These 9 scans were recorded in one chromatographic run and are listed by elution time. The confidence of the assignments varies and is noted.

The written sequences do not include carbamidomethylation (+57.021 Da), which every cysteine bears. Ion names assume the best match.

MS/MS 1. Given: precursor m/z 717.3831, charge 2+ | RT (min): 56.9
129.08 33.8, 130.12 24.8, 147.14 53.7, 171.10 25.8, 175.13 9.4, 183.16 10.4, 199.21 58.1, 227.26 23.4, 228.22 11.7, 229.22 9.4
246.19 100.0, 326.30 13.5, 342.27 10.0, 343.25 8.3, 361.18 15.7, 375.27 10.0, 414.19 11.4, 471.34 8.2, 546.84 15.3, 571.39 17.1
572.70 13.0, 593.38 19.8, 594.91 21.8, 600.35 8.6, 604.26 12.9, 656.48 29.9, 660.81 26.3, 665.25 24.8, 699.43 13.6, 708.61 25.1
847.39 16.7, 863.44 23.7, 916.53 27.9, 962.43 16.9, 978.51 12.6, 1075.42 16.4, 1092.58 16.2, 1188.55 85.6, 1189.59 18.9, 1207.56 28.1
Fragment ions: -
Peptide: none found
Measured neutral mass: 1432.752 Da

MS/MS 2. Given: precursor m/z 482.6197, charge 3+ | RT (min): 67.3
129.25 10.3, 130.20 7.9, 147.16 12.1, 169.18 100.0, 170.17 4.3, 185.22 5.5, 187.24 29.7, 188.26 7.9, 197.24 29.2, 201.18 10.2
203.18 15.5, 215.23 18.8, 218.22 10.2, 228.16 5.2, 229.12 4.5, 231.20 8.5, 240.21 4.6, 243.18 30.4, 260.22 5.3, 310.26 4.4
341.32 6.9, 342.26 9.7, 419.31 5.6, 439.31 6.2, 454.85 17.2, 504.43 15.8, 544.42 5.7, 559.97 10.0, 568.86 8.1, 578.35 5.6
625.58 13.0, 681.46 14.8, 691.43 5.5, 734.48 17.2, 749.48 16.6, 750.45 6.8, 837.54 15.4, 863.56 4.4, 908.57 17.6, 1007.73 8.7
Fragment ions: 169.18 [a2+] | 197.24 [b2+] | 908.57 [y9+] | 454.85 [y9++] | 504.43 [y10++] | 837.54 [y8+] | 681.46 [y6+] | 625.58 [y12++] | 147.16 [y1+] | 218.22 [y2+] | 201.18 [y2-NH3+] | 559.97 [y11-H2O++] | 1007.73 [y10+] | 568.86 [y11++] | 341.32 [y6++] | 439.31 [b4+] | 544.42 [y5+] | 419.31 [y8++] | 310.26 [b3+]
Peptide: (+26)-AVLEVAGVHNVLAK 85% or none of these 15%
Measured neutral mass: 1444.837 Da

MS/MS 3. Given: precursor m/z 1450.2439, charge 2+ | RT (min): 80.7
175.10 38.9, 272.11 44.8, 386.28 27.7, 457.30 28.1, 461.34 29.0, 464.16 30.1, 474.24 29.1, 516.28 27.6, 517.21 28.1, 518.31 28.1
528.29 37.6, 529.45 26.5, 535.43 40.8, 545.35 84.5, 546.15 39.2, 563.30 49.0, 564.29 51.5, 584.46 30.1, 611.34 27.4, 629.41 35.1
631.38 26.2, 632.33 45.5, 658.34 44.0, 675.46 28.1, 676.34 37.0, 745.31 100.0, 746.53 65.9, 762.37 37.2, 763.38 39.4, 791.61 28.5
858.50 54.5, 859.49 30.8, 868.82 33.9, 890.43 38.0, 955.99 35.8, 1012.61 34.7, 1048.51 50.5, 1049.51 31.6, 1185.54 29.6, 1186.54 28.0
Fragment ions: 745.31 [b8-H2O+ or y7-NH3+] | 545.35 [b6-H2O+] | 858.50 [b9-H2O+] | 1048.51 [y11+] | 563.30 [b6+] | 272.11 [y2+] | 658.34 [b7-H2O+] | 763.38 [b8+] | 175.10 [y1+] | 890.43 [y9+] | 528.29 [y5+] | 762.37 [y7+] | 676.34 [b7+] | 1049.51 [y11+ iso1] | 859.49 [b9-H2O+ iso1] | 1185.54 [y12+] | 457.30 [y4+] | 675.46 [y6+] | 1186.54 [y12+ iso1] | 386.28 [y3+]
Peptide: LAGTGYLSILPVDQGVEHSAGASFAANPR with an M+1 precursor 85% or none of these 15%
Molecular formula: C128H200N36O41; Measured neutral mass: 2898.473 Da (M+1 peak)

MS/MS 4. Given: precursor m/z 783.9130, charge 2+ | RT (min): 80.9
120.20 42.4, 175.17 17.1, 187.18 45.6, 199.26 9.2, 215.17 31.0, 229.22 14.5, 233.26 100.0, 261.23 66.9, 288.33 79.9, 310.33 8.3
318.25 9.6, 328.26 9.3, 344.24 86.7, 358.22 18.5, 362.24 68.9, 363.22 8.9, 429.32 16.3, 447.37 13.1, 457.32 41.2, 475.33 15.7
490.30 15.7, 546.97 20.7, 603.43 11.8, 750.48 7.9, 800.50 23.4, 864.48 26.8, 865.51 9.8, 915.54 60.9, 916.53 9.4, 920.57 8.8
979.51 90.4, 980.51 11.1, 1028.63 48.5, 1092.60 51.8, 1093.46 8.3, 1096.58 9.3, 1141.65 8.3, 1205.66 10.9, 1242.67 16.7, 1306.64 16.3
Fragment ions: 233.26 [a2+] | 979.51 [y8+] | 344.24 [b3-H2O+] | 288.33 [y2+] | 362.24 [b3+] | 261.23 [b2+] | 1092.60 [y9+] | 457.32 [b4-H2O+] | 864.48 [y7+] | 800.50 [b7-NH3+] | 546.97 [y9++] | 175.17 [y1+] | 1306.64 [y11+] | 490.30 [y4+] | 475.33 [b4+] | 447.37 [a4+] | 603.43 [y5+] | 980.51 [y8+ iso1] | 1205.66 [y10+] | 865.51 [y7+ iso1] | 363.22 [b3+ iso1] | 1093.46 [y9+ iso1] | 750.48 [y6+]
Peptide: FITIIN(deam)NM(ox)LSDIR 75% or FITIINN(deam)M(ox)LSDIR 20%
Measured neutral mass: 1565.811 Da

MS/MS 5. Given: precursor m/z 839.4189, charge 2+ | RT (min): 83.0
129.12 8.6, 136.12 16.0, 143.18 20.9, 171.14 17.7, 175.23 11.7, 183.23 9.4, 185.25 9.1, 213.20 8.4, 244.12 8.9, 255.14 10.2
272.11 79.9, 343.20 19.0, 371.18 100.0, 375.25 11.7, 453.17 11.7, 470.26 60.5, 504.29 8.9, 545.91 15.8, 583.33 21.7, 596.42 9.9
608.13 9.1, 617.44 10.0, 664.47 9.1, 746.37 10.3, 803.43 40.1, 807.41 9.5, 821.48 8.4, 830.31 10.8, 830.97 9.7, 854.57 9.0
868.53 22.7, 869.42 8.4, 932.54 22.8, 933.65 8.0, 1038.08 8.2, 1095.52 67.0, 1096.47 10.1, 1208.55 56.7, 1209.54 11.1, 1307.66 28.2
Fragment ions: 371.18 [b3+] | 272.11 [b2+] | 1095.52 [y9+] | 470.26 [b4+] | 1208.55 [y10+] | 803.43 [y7+] | 1307.66 [y11+] | 932.54 [y8+] | 583.33 [b5+] | 343.20 [a3+] | 136.12 [Y immonium] | 453.17 [b4-NH3+] | 375.25 [y3+] | 175.23 [y1+] | 1209.54 [y10+ iso1] | 830.31 [prec-H2O++] | 746.37 [b6+ or y6+] | 255.14 [b2-NH3+] | 1096.47 [y9+ iso1] | 617.44 [y5+] | 244.12 [a2+] | 504.29 [y4+] | 933.65 [y8+ iso1]
Peptide: (ac)-DNVVIYEGELESLR 85% or none of these 15%
Molecular formula: C73H116N18O27; Measured neutral mass: 1676.823 Da

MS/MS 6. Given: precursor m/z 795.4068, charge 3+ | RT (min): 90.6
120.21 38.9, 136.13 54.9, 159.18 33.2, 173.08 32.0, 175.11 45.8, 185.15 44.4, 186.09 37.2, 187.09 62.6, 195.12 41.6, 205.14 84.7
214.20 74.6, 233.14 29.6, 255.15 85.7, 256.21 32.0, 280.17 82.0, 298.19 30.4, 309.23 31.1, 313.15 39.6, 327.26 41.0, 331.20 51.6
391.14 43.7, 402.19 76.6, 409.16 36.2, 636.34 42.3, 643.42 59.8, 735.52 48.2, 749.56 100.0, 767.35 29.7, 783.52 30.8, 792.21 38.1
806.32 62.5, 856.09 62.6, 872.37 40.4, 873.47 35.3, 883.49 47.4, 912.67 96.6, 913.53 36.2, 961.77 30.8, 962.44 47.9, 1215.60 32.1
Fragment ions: 280.17 [b5++] | 643.42 [y11++] | 136.13 [Y immonium] | 175.11 [y1+] | 636.34 [y5+] | 195.12 [b2+] | 872.37 [b8+] | 120.21 [F immonium] | 792.21 [y14++] | 309.23 [b3+] | 767.35 [y6+]
Peptide: GHNYSLEALLAGNYLMADKFR with an M+1 precursor 80% or GHNYSLEALLAGN(deam)YLMADKFR 10%
Measured neutral mass: 2383.199 Da (M+1 peak)

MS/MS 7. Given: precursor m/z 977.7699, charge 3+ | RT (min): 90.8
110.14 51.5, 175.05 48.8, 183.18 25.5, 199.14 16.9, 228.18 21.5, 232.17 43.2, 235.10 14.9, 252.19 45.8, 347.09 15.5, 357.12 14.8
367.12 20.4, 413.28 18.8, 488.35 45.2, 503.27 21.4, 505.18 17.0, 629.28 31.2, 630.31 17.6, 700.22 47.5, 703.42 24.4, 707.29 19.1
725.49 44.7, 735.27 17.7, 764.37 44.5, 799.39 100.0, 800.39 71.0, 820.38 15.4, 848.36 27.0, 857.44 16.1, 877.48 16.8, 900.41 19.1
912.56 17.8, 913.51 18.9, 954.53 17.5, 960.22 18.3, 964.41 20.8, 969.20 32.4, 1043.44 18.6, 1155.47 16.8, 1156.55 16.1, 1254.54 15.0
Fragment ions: 175.05 [y1+] | 252.19 [y5++] | 725.49 [y14-H2O++] | 764.37 [y8+] | 232.17 [y2+] | 969.20 [y19++] | 848.36 [b7+] | 503.27 [y5+] | 964.41 [y10+] | 707.29 [y7+] | 735.27 [b6+] | 199.14 [b2+] | 877.48 [y9+] | 347.09 [y3+] | 820.38 [a7+] | 1254.54 [b11+]
Peptide: TPEYDELFSGDPIW(ox)ATESIGGM(ox)GVDGR 65% or none of these 35%
Measured neutral mass: 2930.288 Da

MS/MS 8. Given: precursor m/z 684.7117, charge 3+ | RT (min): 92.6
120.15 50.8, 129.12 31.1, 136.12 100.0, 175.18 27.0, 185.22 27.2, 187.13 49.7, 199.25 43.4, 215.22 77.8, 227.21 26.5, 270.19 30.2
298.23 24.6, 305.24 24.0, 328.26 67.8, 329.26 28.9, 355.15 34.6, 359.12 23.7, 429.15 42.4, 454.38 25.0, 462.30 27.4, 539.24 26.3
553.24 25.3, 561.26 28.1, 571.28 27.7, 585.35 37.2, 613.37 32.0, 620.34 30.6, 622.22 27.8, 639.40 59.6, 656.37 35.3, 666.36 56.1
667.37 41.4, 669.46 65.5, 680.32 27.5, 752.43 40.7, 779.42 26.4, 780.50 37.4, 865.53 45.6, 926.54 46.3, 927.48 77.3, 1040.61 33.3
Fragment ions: 328.26 [y6++] | 585.35 [y10++] | 613.37 [y11++] | 175.18 [y1+] | 779.42 [y14++] | 305.24 [b6++]
Peptide: LGLIPDCGGTWLLPRVAGR with an M+1 precursor 65% or none of these 35%
Measured neutral mass: 2051.113 Da (M+1 peak)

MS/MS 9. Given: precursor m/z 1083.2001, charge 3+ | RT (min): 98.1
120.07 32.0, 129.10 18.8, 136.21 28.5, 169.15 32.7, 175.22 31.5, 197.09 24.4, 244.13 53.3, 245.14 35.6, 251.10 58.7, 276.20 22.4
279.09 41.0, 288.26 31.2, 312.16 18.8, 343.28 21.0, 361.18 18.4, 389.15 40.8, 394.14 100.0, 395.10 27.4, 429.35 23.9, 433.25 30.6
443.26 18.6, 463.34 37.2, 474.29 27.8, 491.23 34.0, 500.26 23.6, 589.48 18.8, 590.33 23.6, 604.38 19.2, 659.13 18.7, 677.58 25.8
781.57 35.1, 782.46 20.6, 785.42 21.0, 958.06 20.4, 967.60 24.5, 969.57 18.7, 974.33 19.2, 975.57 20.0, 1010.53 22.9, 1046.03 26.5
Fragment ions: 394.14 [b3+] | 251.10 [a2+] | 279.09 [b2+] | 120.07 [F immonium] | 136.21 [Y immonium] | 474.29 [y4+] | 395.10 [b3+ iso1] | 967.60 [y8+] | 1010.53 [y17++] | 343.28 [y3-H2O+] | 129.10 [y1-H2O+] | 361.18 [y3+]
Peptide: DYDFPVPM(ox)FVLPEHGENLYHQEVLTLK with an M+1 precursor 60% or none of these 40%
Measured neutral mass: 3246.578 Da (M+1 peak)

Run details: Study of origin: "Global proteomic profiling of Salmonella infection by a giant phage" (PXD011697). Conditions of this sample: organism: Salmonella enterica serovar Typhimurium; material: cells; medium: M9CA medium with glucose. Digestion protease: trypsin. The measurements were made on Orbitrap Fusion Lumos. Fragment tolerance: 0.5 m/z.